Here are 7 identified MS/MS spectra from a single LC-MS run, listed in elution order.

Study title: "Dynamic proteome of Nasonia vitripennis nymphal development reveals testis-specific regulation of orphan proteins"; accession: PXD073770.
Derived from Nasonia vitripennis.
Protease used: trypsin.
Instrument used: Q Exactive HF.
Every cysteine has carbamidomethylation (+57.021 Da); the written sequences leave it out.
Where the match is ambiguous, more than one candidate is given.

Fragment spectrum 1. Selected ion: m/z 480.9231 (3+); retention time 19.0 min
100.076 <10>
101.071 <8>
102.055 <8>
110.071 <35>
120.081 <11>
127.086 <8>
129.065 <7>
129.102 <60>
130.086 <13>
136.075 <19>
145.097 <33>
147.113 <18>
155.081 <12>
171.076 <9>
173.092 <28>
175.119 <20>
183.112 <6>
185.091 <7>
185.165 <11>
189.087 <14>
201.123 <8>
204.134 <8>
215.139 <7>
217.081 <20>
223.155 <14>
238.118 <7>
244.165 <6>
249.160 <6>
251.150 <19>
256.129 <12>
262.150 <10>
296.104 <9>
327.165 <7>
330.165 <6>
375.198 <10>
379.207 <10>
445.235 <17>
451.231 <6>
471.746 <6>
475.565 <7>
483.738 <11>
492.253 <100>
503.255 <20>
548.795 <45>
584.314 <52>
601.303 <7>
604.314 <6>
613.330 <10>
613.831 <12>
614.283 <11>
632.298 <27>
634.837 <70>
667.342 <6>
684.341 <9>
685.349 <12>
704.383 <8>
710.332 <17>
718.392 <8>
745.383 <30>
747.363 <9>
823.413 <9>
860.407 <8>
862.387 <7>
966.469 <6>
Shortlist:
1. ATTALPERGPSNAR - confident, 99%
Peak identities:
100.076 <10> (?)
101.071 <8> (?)
102.055 <8> (imm E)
110.071 <35> (?)
120.081 <11> (?)
127.086 <8> (?)
129.065 <7> (?)
129.102 <60> (?)
130.086 <13> (?)
136.075 <19> (?)
145.097 <33> (a2)
147.113 <18> (?)
155.081 <12> (b2-H2O)
171.076 <9> (?)
173.092 <28> (b2)
175.119 <20> (y1)
183.112 <6> (?)
185.091 <7> (PS internal)
185.165 <11> (?)
189.087 <14> (?)
201.123 <8> (?)
204.134 <8> (?)
215.139 <7> (?)
217.081 <20> (?)
223.155 <14> (?)
238.118 <7> (?)
244.165 <6> (?)
249.160 <6> (?)
251.150 <19> (?)
256.129 <12> (b3-H2O)
262.150 <10> (?)
296.104 <9> (?)
327.165 <7> (b4-H2O)
330.165 <6> (?)
375.198 <10> (?)
379.207 <10> (y7++)
445.235 <17> (?)
451.231 <6> (?)
471.746 <6> (?)
475.565 <7> (?)
483.738 <11> (y9-NH3++)
492.253 <100> (y9++)
503.255 <20> (?)
548.795 <45> (y10++)
584.314 <52> (y11++)
601.303 <7> (y6)
604.314 <6> (?)
613.330 <10> (?)
613.831 <12> (?)
614.283 <11> (?)
632.298 <27> (?)
634.837 <70> (y12++)
667.342 <6> (?)
684.341 <9> (?)
685.349 <12> (?)
704.383 <8> (?)
710.332 <17> (?)
718.392 <8> (?)
745.383 <30> (?)
747.363 <9> (?)
823.413 <9> (?)
860.407 <8> (?)
862.387 <7> (?)
966.469 <6> (y9-NH3)

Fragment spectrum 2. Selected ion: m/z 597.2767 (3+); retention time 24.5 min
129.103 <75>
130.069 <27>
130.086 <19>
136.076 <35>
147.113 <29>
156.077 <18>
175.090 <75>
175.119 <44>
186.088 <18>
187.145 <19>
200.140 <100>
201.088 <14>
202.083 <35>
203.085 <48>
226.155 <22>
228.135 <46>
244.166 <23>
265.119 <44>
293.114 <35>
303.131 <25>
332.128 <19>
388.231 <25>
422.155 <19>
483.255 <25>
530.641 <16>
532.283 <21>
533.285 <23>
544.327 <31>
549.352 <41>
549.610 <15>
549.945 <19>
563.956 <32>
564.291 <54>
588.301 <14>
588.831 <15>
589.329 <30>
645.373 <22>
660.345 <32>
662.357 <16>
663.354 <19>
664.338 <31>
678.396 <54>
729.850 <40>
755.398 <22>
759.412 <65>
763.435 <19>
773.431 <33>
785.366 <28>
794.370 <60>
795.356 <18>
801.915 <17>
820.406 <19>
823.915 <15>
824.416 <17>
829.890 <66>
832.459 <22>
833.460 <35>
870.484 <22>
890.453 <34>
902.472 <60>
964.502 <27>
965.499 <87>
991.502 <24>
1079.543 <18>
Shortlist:
1. MAEMEEAQHEKESLK - probable, 90%
Peak identities:
129.103 <75> (y1-H2O)
130.069 <27> (?)
130.086 <19> (y1-NH3)
136.076 <35> (?)
147.113 <29> (y1)
156.077 <18> (?)
175.090 <75> (a2)
175.119 <44> (?)
186.088 <18> (?)
187.145 <19> (?)
200.140 <100> (?)
201.088 <14> (?)
202.083 <35> (?)
203.085 <48> (b2)
226.155 <22> (?)
228.135 <46> (?)
244.166 <23> (?)
265.119 <44> (?)
293.114 <35> (?)
303.131 <25> (?)
332.128 <19> (b3)
388.231 <25> (?)
422.155 <19> (?)
483.255 <25> (?)
530.641 <16> (?)
532.283 <21> (?)
533.285 <23> (?)
544.327 <31> (?)
549.352 <41> (?)
549.610 <15> (?)
549.945 <19> (?)
563.956 <32> (?)
564.291 <54> (?)
588.301 <14> (?)
588.831 <15> (?)
589.329 <30> (?)
645.373 <22> (?)
660.345 <32> (?)
662.357 <16> (?)
663.354 <19> (?)
664.338 <31> (?)
678.396 <54> (?)
729.850 <40> (y12++)
755.398 <22> (?)
759.412 <65> (?)
763.435 <19> (?)
773.431 <33> (?)
785.366 <28> (y13-H2O++)
794.370 <60> (y13++)
795.356 <18> (?)
801.915 <17> (?)
820.406 <19> (?)
823.915 <15> (?)
824.416 <17> (?)
829.890 <66> (y14++)
832.459 <22> (?)
833.460 <35> (?)
870.484 <22> (?)
890.453 <34> (?)
902.472 <60> (?)
964.502 <27> (?)
965.499 <87> (?)
991.502 <24> (?)
1079.543 <18> (?)

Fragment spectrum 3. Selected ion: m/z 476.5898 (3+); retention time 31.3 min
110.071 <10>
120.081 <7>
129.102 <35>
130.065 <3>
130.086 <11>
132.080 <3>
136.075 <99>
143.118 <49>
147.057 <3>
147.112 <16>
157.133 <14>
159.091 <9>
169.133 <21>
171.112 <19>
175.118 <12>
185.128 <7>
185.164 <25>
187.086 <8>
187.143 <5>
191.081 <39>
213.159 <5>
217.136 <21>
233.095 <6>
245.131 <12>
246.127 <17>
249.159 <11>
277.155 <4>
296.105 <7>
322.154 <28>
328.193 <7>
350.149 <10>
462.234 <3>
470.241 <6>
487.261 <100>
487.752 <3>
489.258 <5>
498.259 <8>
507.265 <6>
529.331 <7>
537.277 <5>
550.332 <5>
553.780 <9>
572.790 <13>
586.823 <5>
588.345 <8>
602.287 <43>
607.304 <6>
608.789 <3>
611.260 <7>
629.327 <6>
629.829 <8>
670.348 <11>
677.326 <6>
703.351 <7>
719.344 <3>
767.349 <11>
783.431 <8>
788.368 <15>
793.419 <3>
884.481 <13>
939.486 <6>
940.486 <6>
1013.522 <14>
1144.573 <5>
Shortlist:
1. AVLMETIEEHKK - confident, 99%
Peak identities:
110.071 <10> (imm H)
120.081 <7> (?)
129.102 <35> (y1-H2O)
130.065 <3> (?)
130.086 <11> (y1-NH3)
132.080 <3> (?)
136.075 <99> (?)
143.118 <49> (a2)
147.057 <3> (?)
147.112 <16> (y1)
157.133 <14> (?)
159.091 <9> (?)
169.133 <21> (?)
171.112 <19> (b2)
175.118 <12> (?)
185.128 <7> (?)
185.164 <25> (?)
187.086 <8> (?)
187.143 <5> (?)
191.081 <39> (?)
213.159 <5> (?)
217.136 <21> (?)
233.095 <6> (?)
245.131 <12> (?)
246.127 <17> (?)
249.159 <11> (?)
277.155 <4> (?)
296.105 <7> (?)
322.154 <28> (?)
328.193 <7> (?)
350.149 <10> (?)
462.234 <3> (?)
470.241 <6> (?)
487.261 <100> (?)
487.752 <3> (?)
489.258 <5> (?)
498.259 <8> (y8-H2O++)
507.265 <6> (y8++)
529.331 <7> (?)
537.277 <5> (?)
550.332 <5> (?)
553.780 <9> (?)
572.790 <13> (y9++)
586.823 <5> (?)
588.345 <8> (?)
602.287 <43> (?)
607.304 <6> (?)
608.789 <3> (?)
611.260 <7> (?)
629.327 <6> (y10++)
629.829 <8> (y10++ iso1)
670.348 <11> (y5)
677.326 <6> (?)
703.351 <7> (?)
719.344 <3> (?)
767.349 <11> (?)
783.431 <8> (y6)
788.368 <15> (?)
793.419 <3> (?)
884.481 <13> (y7)
939.486 <6> (?)
940.486 <6> (?)
1013.522 <14> (y8)
1144.573 <5> (y9)

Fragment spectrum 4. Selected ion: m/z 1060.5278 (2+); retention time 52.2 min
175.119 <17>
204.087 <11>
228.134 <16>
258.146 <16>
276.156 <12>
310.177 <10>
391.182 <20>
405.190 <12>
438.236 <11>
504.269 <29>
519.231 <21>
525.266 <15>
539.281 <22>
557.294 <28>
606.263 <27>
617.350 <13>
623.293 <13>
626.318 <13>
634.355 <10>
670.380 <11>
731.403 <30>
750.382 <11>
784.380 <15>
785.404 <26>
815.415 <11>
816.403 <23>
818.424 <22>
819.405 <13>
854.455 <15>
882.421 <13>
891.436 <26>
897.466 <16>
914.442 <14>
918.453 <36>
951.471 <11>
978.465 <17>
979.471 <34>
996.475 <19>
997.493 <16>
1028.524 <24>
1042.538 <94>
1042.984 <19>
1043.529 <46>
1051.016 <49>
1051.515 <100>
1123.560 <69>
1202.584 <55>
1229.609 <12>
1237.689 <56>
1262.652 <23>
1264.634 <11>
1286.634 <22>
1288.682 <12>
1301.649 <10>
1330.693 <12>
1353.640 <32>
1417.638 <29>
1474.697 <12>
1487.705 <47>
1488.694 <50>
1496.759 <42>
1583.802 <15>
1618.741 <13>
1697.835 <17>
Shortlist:
1. KLLM[Oxidation]SDDVPVDCPPQVYK - probable, 90%
Peak identities:
175.119 <17> (?)
204.087 <11> (?)
228.134 <16> (?)
258.146 <16> (?)
276.156 <12> (?)
310.177 <10> (y2)
391.182 <20> (?)
405.190 <12> (?)
438.236 <11> (?)
504.269 <29> (?)
519.231 <21> (?)
525.266 <15> (?)
539.281 <22> (?)
557.294 <28> (?)
606.263 <27> (?)
617.350 <13> (?)
623.293 <13> (?)
626.318 <13> (?)
634.355 <10> (y5)
670.380 <11> (?)
731.403 <30> (y6)
750.382 <11> (?)
784.380 <15> (?)
785.404 <26> (?)
815.415 <11> (?)
816.403 <23> (?)
818.424 <22> (?)
819.405 <13> (?)
854.455 <15> (b8-CH4SO)
882.421 <13> (?)
891.436 <26> (y7)
897.466 <16> (?)
914.442 <14> (?)
918.453 <36> (b8)
951.471 <11> (?)
978.465 <17> (b17-H2O++)
979.471 <34> (?)
996.475 <19> (y17++)
997.493 <16> (b9-H2O)
1028.524 <24> (parent-CH4SO++)
1042.538 <94> (?)
1042.984 <19> (?)
1043.529 <46> (?)
1051.016 <49> (?)
1051.515 <100> (parent-H2O++)
1123.560 <69> (?)
1202.584 <55> (y10)
1229.609 <12> (b11)
1237.689 <56> (?)
1262.652 <23> (?)
1264.634 <11> (?)
1286.634 <22> (?)
1288.682 <12> (?)
1301.649 <10> (y11)
1330.693 <12> (?)
1353.640 <32> (?)
1417.638 <29> (?)
1474.697 <12> (?)
1487.705 <47> (?)
1488.694 <50> (?)
1496.759 <42> (?)
1583.802 <15> (?)
1618.741 <13> (y14)
1697.835 <17> (?)
Likely co-fragmented peptide: QVGHNSPLYPLESATSYQK, charge 2, m/z 1060.03; its peaks: b2 228.134, y3 438.236, y4 525.266, y5 626.318, y7 784.380, y10 1123.560, y13 1496.759, y14 1583.802, y15 1697.835

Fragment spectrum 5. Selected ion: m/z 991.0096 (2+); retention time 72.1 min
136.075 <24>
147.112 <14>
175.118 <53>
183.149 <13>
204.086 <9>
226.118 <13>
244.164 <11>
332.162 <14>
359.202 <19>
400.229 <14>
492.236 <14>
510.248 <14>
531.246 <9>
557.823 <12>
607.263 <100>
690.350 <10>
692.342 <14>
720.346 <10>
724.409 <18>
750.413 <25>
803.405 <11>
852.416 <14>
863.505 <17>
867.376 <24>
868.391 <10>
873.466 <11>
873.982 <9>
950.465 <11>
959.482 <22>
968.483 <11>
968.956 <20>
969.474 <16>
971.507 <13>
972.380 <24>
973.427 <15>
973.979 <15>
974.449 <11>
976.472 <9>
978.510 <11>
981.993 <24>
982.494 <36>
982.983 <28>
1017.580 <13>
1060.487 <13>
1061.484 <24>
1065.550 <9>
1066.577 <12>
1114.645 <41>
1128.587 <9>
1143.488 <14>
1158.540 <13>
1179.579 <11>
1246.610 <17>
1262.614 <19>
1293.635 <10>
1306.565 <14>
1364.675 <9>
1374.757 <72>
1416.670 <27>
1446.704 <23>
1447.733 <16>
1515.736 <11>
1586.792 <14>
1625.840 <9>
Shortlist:
1. MFGRDPYPPPPPPPFLR - probable, 90%
Peak identities:
136.075 <24> (imm Y)
147.112 <14> (?)
175.118 <53> (y1)
183.149 <13> (?)
204.086 <9> (?)
226.118 <13> (?)
244.164 <11> (?)
332.162 <14> (?)
359.202 <19> (?)
400.229 <14> (?)
492.236 <14> (b4)
510.248 <14> (?)
531.246 <9> (b9++)
557.823 <12> (y10++)
607.263 <100> (b5)
690.350 <10> (?)
692.342 <14> (?)
720.346 <10> (?)
724.409 <18> (?)
750.413 <25> (?)
803.405 <11> (?)
852.416 <14> (?)
863.505 <17> (?)
867.376 <24> (b7)
868.391 <10> (?)
873.466 <11> (?)
873.982 <9> (?)
950.465 <11> (?)
959.482 <22> (?)
968.483 <11> (?)
968.956 <20> (?)
969.474 <16> (?)
971.507 <13> (?)
972.380 <24> (?)
973.427 <15> (?)
973.979 <15> (?)
974.449 <11> (?)
976.472 <9> (?)
978.510 <11> (?)
981.993 <24> (parent-H2O++)
982.494 <36> (parent-NH3++)
982.983 <28> (?)
1017.580 <13> (y9)
1060.487 <13> (?)
1061.484 <24> (b9)
1065.550 <9> (?)
1066.577 <12> (?)
1114.645 <41> (y10)
1128.587 <9> (?)
1143.488 <14> (?)
1158.540 <13> (b10)
1179.579 <11> (?)
1246.610 <17> (?)
1262.614 <19> (?)
1293.635 <10> (?)
1306.565 <14> (?)
1364.675 <9> (?)
1374.757 <72> (y12)
1416.670 <27> (?)
1446.704 <23> (?)
1447.733 <16> (?)
1515.736 <11> (?)
1586.792 <14> (?)
1625.840 <9> (?)

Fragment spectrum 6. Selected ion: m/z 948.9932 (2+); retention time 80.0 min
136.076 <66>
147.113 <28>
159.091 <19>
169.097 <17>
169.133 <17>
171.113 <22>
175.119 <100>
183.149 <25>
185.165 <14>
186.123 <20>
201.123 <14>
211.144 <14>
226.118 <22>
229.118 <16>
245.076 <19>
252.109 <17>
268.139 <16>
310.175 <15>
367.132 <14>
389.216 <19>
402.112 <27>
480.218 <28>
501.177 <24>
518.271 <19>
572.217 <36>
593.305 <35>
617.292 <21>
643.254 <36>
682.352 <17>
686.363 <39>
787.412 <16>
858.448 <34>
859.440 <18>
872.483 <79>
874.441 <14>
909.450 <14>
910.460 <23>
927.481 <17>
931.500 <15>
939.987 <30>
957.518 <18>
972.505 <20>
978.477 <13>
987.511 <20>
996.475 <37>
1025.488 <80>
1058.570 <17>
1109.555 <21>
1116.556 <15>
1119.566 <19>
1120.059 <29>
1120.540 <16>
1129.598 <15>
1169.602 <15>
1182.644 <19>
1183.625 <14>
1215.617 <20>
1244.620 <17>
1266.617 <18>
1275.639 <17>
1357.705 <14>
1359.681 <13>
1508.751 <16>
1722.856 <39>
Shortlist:
1. [Gln->pyro-Glu]-QRLATEVEDLQLEVDR - probable, 90%
Peak identities:
136.076 <66> (?)
147.113 <28> (?)
159.091 <19> (?)
169.097 <17> (?)
169.133 <17> (?)
171.113 <22> (?)
175.119 <100> (y1)
183.149 <25> (?)
185.165 <14> (?)
186.123 <20> (?)
201.123 <14> (?)
211.144 <14> (?)
226.118 <22> (?)
229.118 <16> (?)
245.076 <19> (?)
252.109 <17> (?)
268.139 <16> (b2)
310.175 <15> (?)
367.132 <14> (?)
389.216 <19> (y3)
402.112 <27> (?)
480.218 <28> (?)
501.177 <24> (?)
518.271 <19> (?)
572.217 <36> (?)
593.305 <35> (?)
617.292 <21> (?)
643.254 <36> (?)
682.352 <17> (b6)
686.363 <39> (?)
787.412 <16> (?)
858.448 <34> (?)
859.440 <18> (?)
872.483 <79> (y7)
874.441 <14> (?)
909.450 <14> (?)
910.460 <23> (b8)
927.481 <17> (?)
931.500 <15> (?)
939.987 <30> (parent-H2O++)
957.518 <18> (?)
972.505 <20> (?)
978.477 <13> (?)
987.511 <20> (y8)
996.475 <37> (?)
1025.488 <80> (b9)
1058.570 <17> (?)
1109.555 <21> (?)
1116.556 <15> (y9)
1119.566 <19> (?)
1120.059 <29> (?)
1120.540 <16> (?)
1129.598 <15> (?)
1169.602 <15> (?)
1182.644 <19> (?)
1183.625 <14> (?)
1215.617 <20> (y10)
1244.620 <17> (?)
1266.617 <18> (b11)
1275.639 <17> (?)
1357.705 <14> (?)
1359.681 <13> (?)
1508.751 <16> (b13)
1722.856 <39> (b15)

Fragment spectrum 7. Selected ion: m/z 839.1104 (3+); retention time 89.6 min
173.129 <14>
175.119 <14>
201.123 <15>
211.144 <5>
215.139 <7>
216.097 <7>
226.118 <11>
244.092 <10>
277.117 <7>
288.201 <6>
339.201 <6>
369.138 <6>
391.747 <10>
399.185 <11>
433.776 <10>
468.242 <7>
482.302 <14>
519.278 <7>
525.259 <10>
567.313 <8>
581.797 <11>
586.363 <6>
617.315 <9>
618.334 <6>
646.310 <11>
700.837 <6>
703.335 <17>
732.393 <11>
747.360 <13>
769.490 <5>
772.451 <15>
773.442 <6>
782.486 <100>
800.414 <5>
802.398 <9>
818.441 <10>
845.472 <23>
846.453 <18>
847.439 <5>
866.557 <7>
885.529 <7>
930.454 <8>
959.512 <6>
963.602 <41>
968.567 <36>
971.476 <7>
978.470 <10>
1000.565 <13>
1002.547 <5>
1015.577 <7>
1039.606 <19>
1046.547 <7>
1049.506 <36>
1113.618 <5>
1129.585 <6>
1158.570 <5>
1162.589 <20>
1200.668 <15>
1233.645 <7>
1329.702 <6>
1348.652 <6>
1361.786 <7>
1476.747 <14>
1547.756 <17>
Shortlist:
1. [Gln->pyro-Glu]-QIELHTICALADGAAWPVQGLIR - confident, 99%
Peak identities:
173.129 <14> (?)
175.119 <14> (y1)
201.123 <15> (?)
211.144 <5> (?)
215.139 <7> (TI internal)
216.097 <7> (?)
226.118 <11> (?)
244.092 <10> (ADG internal)
277.117 <7> (?)
288.201 <6> (y2)
339.201 <6> (?)
369.138 <6> (?)
391.747 <10> (y7++)
399.185 <11> (?)
433.776 <10> (?)
468.242 <7> (?)
482.302 <14> (?)
519.278 <7> (?)
525.259 <10> (b9++)
567.313 <8> (?)
581.797 <11> (b10++)
586.363 <6> (y5)
617.315 <9> (b11++)
618.334 <6> (?)
646.310 <11> (?)
700.837 <6> (?)
703.335 <17> (b13++)
732.393 <11> (?)
747.360 <13> (?)
769.490 <5> (?)
772.451 <15> (?)
773.442 <6> (?)
782.486 <100> (y7)
800.414 <5> (b7-H2O)
802.398 <9> (?)
818.441 <10> (b7)
845.472 <23> (?)
846.453 <18> (?)
847.439 <5> (?)
866.557 <7> (?)
885.529 <7> (?)
930.454 <8> (?)
959.512 <6> (?)
963.602 <41> (?)
968.567 <36> (y8)
971.476 <7> (?)
978.470 <10> (b8)
1000.565 <13> (?)
1002.547 <5> (?)
1015.577 <7> (?)
1039.606 <19> (y9)
1046.547 <7> (?)
1049.506 <36> (b9)
1113.618 <5> (?)
1129.585 <6> (?)
1158.570 <5> (?)
1162.589 <20> (b10)
1200.668 <15> (?)
1233.645 <7> (b11)
1329.702 <6> (?)
1348.652 <6> (b12)
1361.786 <7> (?)
1476.747 <14> (?)
1547.756 <17> (b15)